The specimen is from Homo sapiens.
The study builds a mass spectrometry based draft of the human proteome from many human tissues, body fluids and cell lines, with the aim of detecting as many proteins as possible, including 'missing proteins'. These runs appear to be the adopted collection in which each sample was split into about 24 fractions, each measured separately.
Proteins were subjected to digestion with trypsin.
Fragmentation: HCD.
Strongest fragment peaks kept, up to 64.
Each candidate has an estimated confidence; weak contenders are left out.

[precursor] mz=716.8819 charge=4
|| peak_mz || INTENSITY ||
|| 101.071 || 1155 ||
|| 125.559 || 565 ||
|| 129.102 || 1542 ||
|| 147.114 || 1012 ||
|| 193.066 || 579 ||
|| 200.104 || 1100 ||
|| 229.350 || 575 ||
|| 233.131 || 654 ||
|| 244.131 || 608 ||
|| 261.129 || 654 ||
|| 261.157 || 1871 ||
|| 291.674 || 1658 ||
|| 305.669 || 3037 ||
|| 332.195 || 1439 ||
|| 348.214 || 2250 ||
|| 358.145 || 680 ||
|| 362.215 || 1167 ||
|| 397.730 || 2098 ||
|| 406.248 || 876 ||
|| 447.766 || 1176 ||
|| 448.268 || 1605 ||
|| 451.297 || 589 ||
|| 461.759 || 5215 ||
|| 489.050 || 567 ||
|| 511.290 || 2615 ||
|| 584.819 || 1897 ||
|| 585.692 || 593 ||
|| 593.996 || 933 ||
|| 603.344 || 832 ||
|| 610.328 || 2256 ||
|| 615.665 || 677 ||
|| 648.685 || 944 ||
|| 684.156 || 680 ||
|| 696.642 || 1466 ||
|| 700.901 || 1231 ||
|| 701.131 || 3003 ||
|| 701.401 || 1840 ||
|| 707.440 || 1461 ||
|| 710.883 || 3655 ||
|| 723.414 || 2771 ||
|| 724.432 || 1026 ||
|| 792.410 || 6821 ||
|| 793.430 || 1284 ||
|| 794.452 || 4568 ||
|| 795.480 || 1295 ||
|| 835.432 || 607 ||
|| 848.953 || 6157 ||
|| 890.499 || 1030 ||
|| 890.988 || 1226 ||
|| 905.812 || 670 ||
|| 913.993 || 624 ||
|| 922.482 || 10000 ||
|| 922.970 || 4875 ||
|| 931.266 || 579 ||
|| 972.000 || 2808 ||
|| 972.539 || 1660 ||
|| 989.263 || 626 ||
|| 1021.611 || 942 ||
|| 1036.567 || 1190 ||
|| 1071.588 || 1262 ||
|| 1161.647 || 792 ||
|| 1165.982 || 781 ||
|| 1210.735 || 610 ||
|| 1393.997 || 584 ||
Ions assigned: y16 2+ = 922.482, y14 2+ = 792.410, y15 2+ = 848.953, b8 2+ = 461.759, b7 = 794.452, y13 2+ = 710.883, b5 2+ = 305.669, y17 2+ = 972.000, b6 = 723.414, b9 2+ = 511.290, b5 = 610.328, b7 2+ = 397.730, b10 2+ = 584.819, y2 = 261.157, y1-H2O = 129.102, y3 = 332.195, b6 2+ = 362.215, imm Q = 101.071, int AQ = 200.104, y1 = 147.114, y11 2+ = 603.344, int M(ox)L-CO = 233.131, int M(ox)L = 261.129, y2-NH3 = 244.131
Candidate sequences:
1. PDRQLIAQVM(ox)LYSQGFRTAEVLANK: 99%
Mods: oxidation on M10; Molecular formula: C126H206N36O38S; Monoisotopic mass: 2863.5014 Da; Mass error: -1.0 ppm; Intensity explained: 59%; Bonds covered: 12 of 24; Protein: Cytoplasmic dynein 1 heavy chain 1 (DYNC1H1, Q14204); Position in protein: 2044-2068; Protein's organism: Homo sapiens; Measured neutral mass: 2863.498 Da; Order not fixed by the main ion series: P1-L5, S13-Q14, G15-L22